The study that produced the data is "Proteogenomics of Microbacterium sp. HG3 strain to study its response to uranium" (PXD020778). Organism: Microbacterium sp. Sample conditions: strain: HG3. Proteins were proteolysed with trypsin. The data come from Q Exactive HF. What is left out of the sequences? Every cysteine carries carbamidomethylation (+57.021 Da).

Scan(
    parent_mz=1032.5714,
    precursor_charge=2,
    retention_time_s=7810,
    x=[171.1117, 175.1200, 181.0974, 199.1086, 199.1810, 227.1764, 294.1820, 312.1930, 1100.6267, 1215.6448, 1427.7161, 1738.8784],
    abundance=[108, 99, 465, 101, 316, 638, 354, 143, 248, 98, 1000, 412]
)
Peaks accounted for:
  1427.7161 y12
  227.1764 b2
  181.0974 PT-H2O internal
  1738.8784 y15
  294.1820 PTL-H2O internal
  199.1810 a2
  1100.6267 y9
  312.1930 PTL internal
  171.1117 PT-CO internal
  199.1086 PT internal
  175.1200 y1
  1215.6448 y10
Candidate: ILVPTLPDDAAELELWLR (highly likely)
Modified residues: none; Explained intensity: 100%; Cleavages seen: 6 of 17; Measured neutral mass: 2063.128 Da